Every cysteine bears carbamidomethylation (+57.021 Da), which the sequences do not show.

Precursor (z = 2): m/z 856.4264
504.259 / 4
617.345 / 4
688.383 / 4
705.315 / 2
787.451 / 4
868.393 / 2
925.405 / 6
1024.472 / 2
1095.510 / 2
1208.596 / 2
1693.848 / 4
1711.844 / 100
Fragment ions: 705.32 (y7); 868.39 (y8); 925.41 (y9); 1024.47 (y10); 1095.51 (y11); 1208.60 (y12); 504.26 (b5); 617.35 (b6); 688.38 (b7); 787.45 (b8); 1711.84 (precursor)
Candidate peptides:
  LD[Dehydrated]HGVLAVGYGSDNGQK (confidence 35%)
Observed mass: 1710.838 Da

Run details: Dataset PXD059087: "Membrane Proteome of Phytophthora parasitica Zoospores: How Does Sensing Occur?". The specimen is from Phytophthora nicotianae. The sample: material: zoospore flagella membrane fraction; time: zoospore stage; medium: V8 liquid medium, then 2% water agar for 7 days, zoospores released in water; extract: membrane-enriched (Mem-PER), SDS-PAGE gel band in-gel tryptic digest. Peptides were generated by digestion with trypsin. Instrument used: timsTOF Pro.